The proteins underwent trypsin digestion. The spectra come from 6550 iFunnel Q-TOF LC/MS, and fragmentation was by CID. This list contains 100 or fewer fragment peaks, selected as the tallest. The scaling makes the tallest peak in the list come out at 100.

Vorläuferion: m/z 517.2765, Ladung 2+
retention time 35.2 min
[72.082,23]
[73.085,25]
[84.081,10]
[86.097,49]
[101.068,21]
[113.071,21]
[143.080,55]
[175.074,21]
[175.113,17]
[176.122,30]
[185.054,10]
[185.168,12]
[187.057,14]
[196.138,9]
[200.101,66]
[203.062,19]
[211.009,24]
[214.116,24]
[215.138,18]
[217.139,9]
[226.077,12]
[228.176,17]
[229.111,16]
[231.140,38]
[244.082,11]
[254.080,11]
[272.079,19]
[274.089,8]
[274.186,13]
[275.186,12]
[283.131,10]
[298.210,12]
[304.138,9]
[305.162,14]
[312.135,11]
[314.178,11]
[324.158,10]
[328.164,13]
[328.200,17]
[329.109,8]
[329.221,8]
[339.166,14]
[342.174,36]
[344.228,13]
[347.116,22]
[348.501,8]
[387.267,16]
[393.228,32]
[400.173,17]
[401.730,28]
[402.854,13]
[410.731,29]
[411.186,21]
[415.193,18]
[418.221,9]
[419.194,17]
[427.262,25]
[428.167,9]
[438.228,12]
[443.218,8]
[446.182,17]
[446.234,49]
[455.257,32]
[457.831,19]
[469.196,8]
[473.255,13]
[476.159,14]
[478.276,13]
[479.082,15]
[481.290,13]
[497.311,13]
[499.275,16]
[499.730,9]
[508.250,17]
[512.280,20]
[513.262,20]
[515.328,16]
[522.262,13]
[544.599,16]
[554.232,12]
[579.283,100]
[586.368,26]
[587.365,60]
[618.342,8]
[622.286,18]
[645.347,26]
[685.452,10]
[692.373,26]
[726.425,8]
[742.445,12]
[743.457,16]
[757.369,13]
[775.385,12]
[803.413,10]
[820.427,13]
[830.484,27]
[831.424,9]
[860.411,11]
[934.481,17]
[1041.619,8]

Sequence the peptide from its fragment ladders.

Precursor m/z = 517.2765, charge = 2+, neutral mass = 1032.538 Da.

Reading from the C-terminal end, the y series starts at water plus a proton (19.018):
y? 522.262: +503.244 = unidentified residues
y? 579.283: +57.021 = G
y? 692.373: +113.090 = L/I
y? 820.427: +128.054 = Q
Going from the last y ion to the whole peptide (MH+): 213.12 = maybe G + R, or N + V; order not shown

b ladder from the N-terminus, baseline proton = 1.007:
b2 143.080: +142.073 = maybe A + A
b3 214.116: +71.036 = A
b4 342.174: +128.058 = Q
b5 455.257: +113.083 = L/I
b6 512.280: +57.023 = G
(MH+ - H2O) less the final b ion: 503.26 = unidentified residues

Sequence with mass gaps: [gap 142.073]AQLG[gap 503.244]. L = Leu or Ile.

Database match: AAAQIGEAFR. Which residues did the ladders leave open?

AA accounts for the 142.073 gap (calc. 142.074).
EAFR accounts for the 503.244 gap (calc. 503.249).
Its calculated mass is 1032.535 Da, and the precursor gives 1032.538.

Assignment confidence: near certain
Marked peaks:
- y5, 579.283
- b2, 143.080
- y8^2, 446.234
- L/I immonium, 86.097
- b4, 342.174
- b5, 455.257
- y6, 692.373
- a5, 427.262
- b3, 214.116
- b6, 512.280
- y2-NH3, 305.162
- y4, 522.262
- y7, 820.427
- b5-NH3, 438.228
- a4, 314.178